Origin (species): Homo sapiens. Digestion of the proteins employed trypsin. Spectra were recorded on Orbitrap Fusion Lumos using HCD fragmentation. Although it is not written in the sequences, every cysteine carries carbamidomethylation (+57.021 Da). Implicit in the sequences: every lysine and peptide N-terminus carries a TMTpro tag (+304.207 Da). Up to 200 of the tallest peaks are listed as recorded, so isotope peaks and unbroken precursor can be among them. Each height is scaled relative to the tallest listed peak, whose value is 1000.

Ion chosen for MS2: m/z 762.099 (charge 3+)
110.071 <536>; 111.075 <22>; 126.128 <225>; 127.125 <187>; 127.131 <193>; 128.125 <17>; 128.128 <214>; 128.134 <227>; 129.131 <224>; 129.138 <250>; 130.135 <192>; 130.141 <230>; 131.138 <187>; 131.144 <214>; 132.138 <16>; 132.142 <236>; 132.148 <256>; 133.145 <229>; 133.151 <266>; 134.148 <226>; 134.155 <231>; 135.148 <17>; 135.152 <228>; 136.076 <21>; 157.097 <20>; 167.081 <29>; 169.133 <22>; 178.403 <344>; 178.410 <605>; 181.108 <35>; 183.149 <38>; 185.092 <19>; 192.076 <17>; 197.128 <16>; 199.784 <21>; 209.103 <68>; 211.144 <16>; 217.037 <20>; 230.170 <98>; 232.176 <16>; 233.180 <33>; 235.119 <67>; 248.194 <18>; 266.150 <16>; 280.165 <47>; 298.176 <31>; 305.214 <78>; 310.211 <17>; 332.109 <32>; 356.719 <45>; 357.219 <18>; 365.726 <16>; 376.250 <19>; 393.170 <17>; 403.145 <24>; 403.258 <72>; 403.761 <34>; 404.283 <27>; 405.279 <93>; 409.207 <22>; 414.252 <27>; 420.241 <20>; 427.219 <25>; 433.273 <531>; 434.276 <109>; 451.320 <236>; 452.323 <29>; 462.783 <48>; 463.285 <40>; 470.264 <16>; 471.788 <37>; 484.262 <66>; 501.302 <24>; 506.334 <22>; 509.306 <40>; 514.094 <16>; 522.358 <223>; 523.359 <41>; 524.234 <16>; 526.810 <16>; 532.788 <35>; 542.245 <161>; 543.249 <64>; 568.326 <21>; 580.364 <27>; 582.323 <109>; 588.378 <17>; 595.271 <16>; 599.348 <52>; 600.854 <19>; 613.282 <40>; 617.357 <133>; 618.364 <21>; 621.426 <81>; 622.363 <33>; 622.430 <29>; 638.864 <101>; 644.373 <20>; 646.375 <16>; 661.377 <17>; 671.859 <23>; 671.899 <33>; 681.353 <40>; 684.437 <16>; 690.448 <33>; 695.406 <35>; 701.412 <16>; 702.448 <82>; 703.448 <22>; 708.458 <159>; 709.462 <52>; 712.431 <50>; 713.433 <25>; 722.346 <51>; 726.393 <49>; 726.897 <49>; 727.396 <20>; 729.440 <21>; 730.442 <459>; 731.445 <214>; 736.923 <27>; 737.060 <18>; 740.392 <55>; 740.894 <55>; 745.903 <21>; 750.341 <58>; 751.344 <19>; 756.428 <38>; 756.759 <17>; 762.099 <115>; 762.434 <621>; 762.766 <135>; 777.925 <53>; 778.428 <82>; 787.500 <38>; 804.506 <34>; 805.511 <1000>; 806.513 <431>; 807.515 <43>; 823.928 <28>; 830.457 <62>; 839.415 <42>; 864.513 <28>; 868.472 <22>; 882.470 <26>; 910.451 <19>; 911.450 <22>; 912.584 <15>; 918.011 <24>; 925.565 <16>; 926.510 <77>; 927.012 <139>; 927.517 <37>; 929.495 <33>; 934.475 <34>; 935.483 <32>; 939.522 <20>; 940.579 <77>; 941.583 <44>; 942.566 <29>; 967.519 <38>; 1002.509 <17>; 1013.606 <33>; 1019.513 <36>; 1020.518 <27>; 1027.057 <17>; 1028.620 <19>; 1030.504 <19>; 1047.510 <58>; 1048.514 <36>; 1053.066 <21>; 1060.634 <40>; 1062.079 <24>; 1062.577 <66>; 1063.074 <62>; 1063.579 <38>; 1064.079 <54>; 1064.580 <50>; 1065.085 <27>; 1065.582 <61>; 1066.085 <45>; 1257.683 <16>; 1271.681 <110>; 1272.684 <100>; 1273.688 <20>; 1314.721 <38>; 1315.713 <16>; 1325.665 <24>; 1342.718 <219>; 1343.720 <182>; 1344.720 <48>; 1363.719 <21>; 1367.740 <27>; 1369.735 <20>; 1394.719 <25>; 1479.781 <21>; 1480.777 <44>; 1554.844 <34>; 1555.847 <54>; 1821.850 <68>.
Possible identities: {"QPSLPLSEDAHPSVAK": "99%"}
Chemical formula: C89[13C]14H168N22[15N]4O31; Calculated monoisotopic mass: 2283.2720 Da; Intensity explained: 71%; Backbone bonds with an ion: 12 of 15; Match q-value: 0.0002; From protein: BAG family molecular chaperone regulator 5 (BAG5, Q9UL15); Position in protein: 170-185; Observed mass: 2283.275 Da
Peak annotations: imm. H at 110.07, imm. H isotope at 111.08, reporter at 126.13, reporter at 127.13, reporter at 127.13, reporter at 128.13, reporter at 128.13, reporter at 128.13, reporter at 129.13, reporter at 129.14, reporter at 130.14, reporter at 130.14, reporter at 131.14, reporter at 131.14, reporter at 132.14, reporter at 132.14, reporter at 132.15, reporter at 133.15, reporter at 133.15, reporter at 134.15, reporter at 134.16, reporter at 135.15, reporter at 135.15, internal-PS-CO at 157.10, internal-PS-H2O at 167.08, internal-AH-CO at 181.11, internal-LP-CO at 183.15, internal-PS at 185.09, internal-AH at 209.10, internal-LP at 211.14, internal-HP at 235.12, internal-PSL-H2O at 280.17, internal-PSL at 298.18, whole tag at 305.21, internal-SED at 332.11, internal-SEDA at 403.15, y5^2 at 403.26, y5^2 isotope at 403.76, a1 at 405.28, internal-PLSE at 427.22, b1 at 433.27, b1 isotope at 434.28, y1 at 451.32, y1 isotope at 452.32, y6-H2O^2 at 462.78, y6-H2O^2 isotope at 463.29, y6^2 at 471.79, y2 at 522.36, y2 isotope at 523.36, internal-PLSED at 542.25, internal-PLSED isotope at 543.25, b3-H2O at 599.35, internal-PLSEDA at 613.28, b3 at 617.36, b3 isotope at 618.36, y3 at 621.43, y3 isotope at 622.43, y4-H2O at 690.45, a4 at 702.45, a4 isotope at 703.45, y4 at 708.46, y4 isotope at 709.46, b4-H2O at 712.43, b4-H2O isotope at 713.43, b4 at 730.44, b4 isotope at 731.45, b11^2 at 740.39, b11^2 isotope at 740.89, prec-NH3^3 at 756.43, prec-NH3^3 isotope at 756.76, prec^3 at 762.10, y12^2 at 777.93, y12^2 isotope at 778.43, y5-H2O at 787.50, y5 at 805.51, y5 isotope at 806.51, y5 2nd isotope at 807.52, b13-NH3^2 at 823.93, a6 at 912.58, y15^2 at 926.51, y15^2 isotope at 927.01, y15^2 2nd isotope at 927.52, b6 at 940.58, b6 isotope at 941.58, y6 at 942.57, y7 at 1013.61, y9 at 1257.68, b9 at 1271.68, b9 isotope at 1272.68, b9 2nd isotope at 1273.69, a10 at 1314.72, a10 isotope at 1315.71, b10 at 1342.72, b10 isotope at 1343.72, b10 2nd isotope at 1344.72, b11 at 1479.78, y12 at 1554.84, y12 isotope at 1555.85